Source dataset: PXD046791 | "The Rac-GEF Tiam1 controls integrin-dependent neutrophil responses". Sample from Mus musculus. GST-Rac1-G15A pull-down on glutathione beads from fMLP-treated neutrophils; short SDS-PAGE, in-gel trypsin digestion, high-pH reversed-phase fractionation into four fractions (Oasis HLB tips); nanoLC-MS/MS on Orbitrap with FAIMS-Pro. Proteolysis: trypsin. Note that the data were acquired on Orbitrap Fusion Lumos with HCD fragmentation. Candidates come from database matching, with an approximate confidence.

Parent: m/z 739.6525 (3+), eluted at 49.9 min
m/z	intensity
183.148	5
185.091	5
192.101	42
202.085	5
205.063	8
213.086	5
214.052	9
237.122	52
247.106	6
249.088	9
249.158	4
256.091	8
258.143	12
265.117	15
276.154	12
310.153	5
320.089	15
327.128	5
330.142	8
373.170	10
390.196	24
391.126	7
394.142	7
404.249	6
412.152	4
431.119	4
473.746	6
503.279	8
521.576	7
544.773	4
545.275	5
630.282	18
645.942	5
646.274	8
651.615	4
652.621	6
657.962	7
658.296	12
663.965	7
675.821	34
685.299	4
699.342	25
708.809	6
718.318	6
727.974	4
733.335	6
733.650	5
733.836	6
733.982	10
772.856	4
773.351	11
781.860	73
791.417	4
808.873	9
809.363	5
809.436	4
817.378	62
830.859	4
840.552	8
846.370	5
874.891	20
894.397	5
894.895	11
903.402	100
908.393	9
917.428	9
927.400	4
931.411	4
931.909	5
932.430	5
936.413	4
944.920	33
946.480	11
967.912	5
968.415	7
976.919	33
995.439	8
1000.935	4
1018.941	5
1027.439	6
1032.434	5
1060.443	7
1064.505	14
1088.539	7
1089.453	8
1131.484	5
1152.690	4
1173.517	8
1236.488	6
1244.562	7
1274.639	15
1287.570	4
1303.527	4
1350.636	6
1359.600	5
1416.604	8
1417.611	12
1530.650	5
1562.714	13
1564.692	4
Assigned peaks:
y2 276.154
y3 390.196
y4 503.279
y8 1088.539
y8(2+) 544.773
y10 1350.636
y10(2+) 675.821
y11(2+) 733.335
y12 1562.714
y12(2+) 781.860
y13(2+) 817.378
y14(2+) 874.891
y15(2+) 903.402
y16(2+) 976.919
y16(3+) 651.615
y17(2+) 1027.439
y17(3+) 685.299
b2 265.117
b3 412.152
y2-18 258.143
y3-17 373.170
y12-18(2+) 772.856
y12-17(2+) 773.351
y15-18(2+) 894.397
y15-17(2+) 894.895
y16-64(2+) 944.920
y16-18(2+) 967.912
y16-17(2+) 968.415
y17-64(2+) 995.439
b2-18 247.106
b3-18 394.142
a2 237.122
prec-64(3+) 718.318
prec-18(3+) 733.650
prec-17(3+) 733.982
internal PD-28 185.091
internal M[Oxidation]G 205.063
internal PD 213.086
internal TM[Oxidation] 249.088
internal M[Oxidation]GD 320.089
internal M[Oxidation]GDA 391.126
y8(2+) iso1 545.275
y11(2+) iso1 733.836
Plausible peptides: {"YTM[Oxidation]GDAPDFDRS[Formyl]QWLNEK": "high"}
Calculated monoisotopic mass: 2215.9480 Da
Measured neutral mass: 2215.936 Da
Residues the ladder does not order: F9-D10, R11-W14, E17-K18